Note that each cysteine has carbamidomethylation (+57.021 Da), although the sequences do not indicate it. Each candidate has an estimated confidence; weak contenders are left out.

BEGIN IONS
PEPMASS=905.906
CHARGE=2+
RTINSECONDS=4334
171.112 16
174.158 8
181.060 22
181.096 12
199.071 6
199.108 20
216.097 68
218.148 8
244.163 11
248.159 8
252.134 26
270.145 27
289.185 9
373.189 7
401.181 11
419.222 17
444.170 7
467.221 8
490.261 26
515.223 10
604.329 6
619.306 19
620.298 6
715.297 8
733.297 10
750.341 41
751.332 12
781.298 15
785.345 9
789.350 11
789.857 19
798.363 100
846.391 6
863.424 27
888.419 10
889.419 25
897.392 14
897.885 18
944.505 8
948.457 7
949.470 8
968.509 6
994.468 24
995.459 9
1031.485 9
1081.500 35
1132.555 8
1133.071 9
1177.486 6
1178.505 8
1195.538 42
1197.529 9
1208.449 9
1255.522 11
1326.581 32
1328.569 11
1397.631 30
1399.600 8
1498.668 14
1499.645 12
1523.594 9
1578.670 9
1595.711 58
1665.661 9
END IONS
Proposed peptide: SQPTAMNSMIMEAGNTK
Confidence: 99%
PTMs: none
Formula: C72H123N21O27S3
Matched intensity: 68%
Bond coverage: 13 of 16
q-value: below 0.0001
Precursor neutral mass: 1809.797 Da
Annotation:
248.159: y2
419.222: y4
490.261: y5
619.306: y6
750.341: y7
863.424: y8
994.468: y9
1081.500: y10
1195.538: y11
1326.581: y12
1397.631: y13
1498.668: y14
1595.711: y15
798.363: y15 2+
216.097: b2
846.391: y8-NH3
1178.505: y11-NH3
789.350: y15-H2O 2+
789.857: y15-NH3 2+
199.071: b2-NH3
467.221: b5-H2O
897.392: prec-NH3 2+
171.112: internal PT-CO
181.096: internal PT-H2O
199.108: internal PT
252.134: internal PTA-H2O
270.145: internal PTA
401.181: internal PTAM
515.223: internal PTAMN

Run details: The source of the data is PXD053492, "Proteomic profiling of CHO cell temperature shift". Sample organism: Cricetulus griseus. Recorded for this sample: strain: CHO-K1 (monoclonal antibody producing); material: cells; medium: SFM-II; treatment: 37 °C (no shift). Protease used: trypsin. Instrument used: Orbitrap Eclipse. Fragmentation used: HCD.